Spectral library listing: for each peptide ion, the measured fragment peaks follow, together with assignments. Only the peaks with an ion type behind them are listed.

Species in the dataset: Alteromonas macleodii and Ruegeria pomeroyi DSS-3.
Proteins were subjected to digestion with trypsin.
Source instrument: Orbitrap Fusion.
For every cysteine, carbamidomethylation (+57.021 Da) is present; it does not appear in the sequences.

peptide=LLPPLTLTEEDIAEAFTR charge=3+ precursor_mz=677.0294
    694.349  999 = y6
    623.306  517 = y5
    494.270  480 = y4
    199.180  347 = a2
    423.233  240 = y3
    175.118  164 = y1
    227.174  163 = b2
    922.455  150 = y8
    308.196  146 = int(LPP)
    901.958  146 = y16^2
    807.435  135 = y7
    522.327  130 = int(PPLTL)
    409.243  125 = int(PPLT)
    276.165  103 = y2
    1051.503  100 = y9
    300.154  77 = int(DIA)
    1180.541  65 = y10
    1222.644  64 = b11
    259.140  63 = y2-NH3
    272.124  54 = int(AEA)
Chance of being right: 90%

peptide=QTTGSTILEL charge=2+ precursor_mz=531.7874
    243.134  999 = y2-H2O
    197.128  316 = int(TI-H2O)
    671.335  234 = b7-H2O
    558.251  190 = b6-H2O
    215.139  181 = int(TI)
    371.154  123 = b4-NH3
    576.262  106 = b6
    689.346  96 = b7
    261.144  80 = y2
    230.113  71 = b2
    212.103  51 = b2-H2O
    784.422  48 = b8-H2O
    187.144  42 = int(TI-CO)
    457.202  33 = b5-H2O
    370.172  30 = b4-H2O
    213.086  30 = b2-NH3
    661.349  30 = a7
    388.180  29 = b4
    458.190  23 = b5-NH3
    913.457  22 = b9-H2O
    475.214  22 = b5
Chance of being right: 99%

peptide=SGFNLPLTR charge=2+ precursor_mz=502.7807
    486.303  999 = y4
    713.429  370 = y6
    599.387  211 = y5
    175.119  199 = y1
    262.118  182 = int(FN)
    469.277  96 = y4-NH3
    292.129  76 = b3
    696.403  69 = y6-NH3
    406.171  68 = b4
    389.250  58 = y3
    211.144  55 = int(LP)
    183.149  54 = int(LP-CO)
    259.140  52 = y2-NH3
    276.166  51 = y2
    177.102  51 = int(GF-CO)
    389.144  46 = b4-NH3
    200.139  46 = int(NL-CO)
    860.498  42 = y7
    519.255  42 = b5
    319.140  40 = int(GFN)
    274.118  34 = b3-H2O
    158.093  31 = y1-NH3
    228.134  28 = int(NL)
    375.200  27 = int(FNL)
    205.097  26 = int(GF)
    243.655  24 = y4^2
    312.191  20 = int(PLT)
    491.260  18 = a5
    843.472  18 = y7-NH3
Chance of being right: 99%

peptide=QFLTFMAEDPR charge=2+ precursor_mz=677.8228
    272.171  999 = y2
    175.119  174 = y1
    248.139  120 = a2
    966.433  78 = y8
    201.087  78 = int(AE)
    258.123  77 = b2-H2O
    197.128  74 = int(LT-H2O)
    276.134  72 = b2
    865.386  68 = y7
    718.316  65 = y6
    255.145  56 = y2-NH3
    1079.520  50 = y9
    587.275  45 = y5
    1065.471  43 = b9-H2O
    372.190  42 = b3-NH3
    473.240  42 = b4-NH3
    389.217  40 = b3
    215.139  37 = int(LT)
    173.092  32 = int(AE-CO)
    371.207  27 = b3-H2O
    158.092  25 = y1-NH3
Chance of being right: 90%

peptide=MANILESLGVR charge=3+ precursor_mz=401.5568
    331.208  999 = y3
    317.127  748 = b3
    531.324  581 = y5
    175.119  399 = y1
    660.365  353 = y6
    444.292  245 = y4
    430.211  230 = b4
    642.354  201 = y6-H2O
    173.128  189 = int(SL-CO)
    200.139  183 = int(NI-CO)
    203.085  148 = b2
    158.092  140 = y1-NH3
    299.171  119 = int(ANI)
    186.086  108 = int(AN)
    274.185  104 = y2
    314.182  103 = y3-NH3
    175.090  101 = a2
    201.123  71 = int(SL)
    228.134  66 = int(NI)
    755.436  61 = y7-H2O
    157.097  60 = int(GV)
    257.160  31 = y2-NH3
    243.132  29 = int(LE)
    543.293  28 = b5
    258.144  24 = int(SLG)
    183.113  23 = int(SL-H2O)
    773.455  20 = y7
    222.649  17 = y4^2
    227.176  15 = int(IL)
Chance of being right: 99%